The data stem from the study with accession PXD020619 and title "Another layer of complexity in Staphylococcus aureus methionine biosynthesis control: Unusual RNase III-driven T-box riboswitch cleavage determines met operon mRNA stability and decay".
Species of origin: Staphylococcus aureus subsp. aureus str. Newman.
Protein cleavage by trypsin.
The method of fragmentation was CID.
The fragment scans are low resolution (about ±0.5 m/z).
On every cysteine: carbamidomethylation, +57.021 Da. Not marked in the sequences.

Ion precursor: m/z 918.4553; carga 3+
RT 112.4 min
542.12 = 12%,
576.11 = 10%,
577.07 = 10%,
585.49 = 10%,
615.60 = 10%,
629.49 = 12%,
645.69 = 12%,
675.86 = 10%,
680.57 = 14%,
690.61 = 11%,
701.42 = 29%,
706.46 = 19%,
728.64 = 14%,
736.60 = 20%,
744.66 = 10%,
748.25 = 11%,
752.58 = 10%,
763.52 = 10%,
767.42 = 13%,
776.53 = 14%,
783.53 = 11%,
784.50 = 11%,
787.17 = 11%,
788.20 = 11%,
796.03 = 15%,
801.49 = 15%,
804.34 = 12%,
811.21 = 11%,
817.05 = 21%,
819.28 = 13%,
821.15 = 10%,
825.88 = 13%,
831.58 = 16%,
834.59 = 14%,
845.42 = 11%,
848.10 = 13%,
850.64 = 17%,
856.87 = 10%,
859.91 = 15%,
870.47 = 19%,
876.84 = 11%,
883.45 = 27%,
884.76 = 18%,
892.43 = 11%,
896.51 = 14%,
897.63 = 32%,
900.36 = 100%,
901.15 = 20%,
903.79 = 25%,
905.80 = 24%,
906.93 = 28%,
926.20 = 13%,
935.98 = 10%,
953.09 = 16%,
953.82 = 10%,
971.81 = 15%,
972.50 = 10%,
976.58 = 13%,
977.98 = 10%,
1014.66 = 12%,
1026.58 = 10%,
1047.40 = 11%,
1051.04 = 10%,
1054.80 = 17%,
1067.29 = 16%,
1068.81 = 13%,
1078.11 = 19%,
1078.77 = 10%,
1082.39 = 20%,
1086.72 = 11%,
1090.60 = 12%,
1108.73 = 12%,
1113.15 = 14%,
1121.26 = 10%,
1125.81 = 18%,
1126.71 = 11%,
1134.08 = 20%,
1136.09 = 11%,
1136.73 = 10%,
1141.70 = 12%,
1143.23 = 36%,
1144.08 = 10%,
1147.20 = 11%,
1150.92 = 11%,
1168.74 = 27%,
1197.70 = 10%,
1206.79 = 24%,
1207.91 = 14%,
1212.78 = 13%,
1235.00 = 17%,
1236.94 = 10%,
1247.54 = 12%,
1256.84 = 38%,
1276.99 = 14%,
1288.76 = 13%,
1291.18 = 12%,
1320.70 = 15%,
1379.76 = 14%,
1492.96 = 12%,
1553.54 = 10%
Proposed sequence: MIDHGMNNVEFIAINTDGQALNLSK[+8.0142] (prob. 0.99)
Molecular formula: C111[13C]6H189N31[15N]2O39S2 | Calculated mass: 2752.3404 Da | Explained intensity: 12% | Bonds covered: 8 of 24 | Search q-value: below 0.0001 | Measured neutral mass: 2752.344 Da | Residues the ladder does not order: M1-D3, H4-I12, A13-I14, T16-Q19, N22-L23, S24-K25
Assignments: b12^2 (701.42), b15^2 (850.64), y18^2 or b18-18^2 (977.98), b19^2 (1051.04), b20^2 (1086.72), b21^2 (1143.23), y11 (1168.74), y22^2 (1197.70), b23^2 (1256.84)